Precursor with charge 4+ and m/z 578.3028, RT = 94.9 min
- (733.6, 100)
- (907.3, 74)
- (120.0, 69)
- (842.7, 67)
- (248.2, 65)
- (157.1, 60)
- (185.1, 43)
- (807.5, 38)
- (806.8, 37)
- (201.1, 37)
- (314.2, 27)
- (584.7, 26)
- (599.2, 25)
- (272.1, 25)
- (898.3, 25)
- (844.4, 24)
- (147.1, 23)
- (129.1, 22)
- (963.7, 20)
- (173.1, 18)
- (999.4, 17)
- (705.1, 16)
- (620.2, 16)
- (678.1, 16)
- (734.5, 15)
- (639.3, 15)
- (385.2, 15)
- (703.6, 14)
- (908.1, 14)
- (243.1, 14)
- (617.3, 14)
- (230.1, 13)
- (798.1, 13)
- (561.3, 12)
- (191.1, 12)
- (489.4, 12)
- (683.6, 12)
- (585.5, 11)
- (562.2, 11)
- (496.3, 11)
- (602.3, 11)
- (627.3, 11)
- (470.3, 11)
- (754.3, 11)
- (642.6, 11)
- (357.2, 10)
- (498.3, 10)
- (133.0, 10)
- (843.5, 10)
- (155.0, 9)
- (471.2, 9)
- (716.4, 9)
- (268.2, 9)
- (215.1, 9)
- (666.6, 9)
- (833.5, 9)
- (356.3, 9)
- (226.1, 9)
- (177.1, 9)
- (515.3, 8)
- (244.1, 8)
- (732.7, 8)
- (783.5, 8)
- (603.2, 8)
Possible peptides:
1. LAEAIEAFGGLDKLKDEFN[Deamidated]TK	95%
PTMs: deamidation on N19 | Calculated mass: 2309.1791 Da | Source protein: Superoxide dismutase (HKX05_01565, A0A7Y7UQB7) | Protein positions: 97-117
Annotation: 120.0 imm F, 129.1 y1-H2O, 147.1 y1, 157.1 a2, 185.1 b2, 230.1 y2-H2O, 248.2 y2, 314.2 b3, 385.2 b4, 470.3 a5 or y12+++, 498.3 b5, 620.2 y10++, 627.3 b6, 639.3 y5, 666.6 y18+++, 705.1 y12++, 733.6 y13++, 754.3 y6, 806.8 y14++, 842.7 y15++, 907.3 y16++, 963.7 y17++

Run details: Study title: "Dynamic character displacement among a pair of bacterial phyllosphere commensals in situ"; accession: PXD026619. Organisms in this study: Rhizobium sp. Leaf68 and Sphingomonas sp. Leaf257. Digestion enzyme: trypsin. Acquired on Orbitrap Fusion with HCD. Fragment m/z values are accurate only to about 0.5.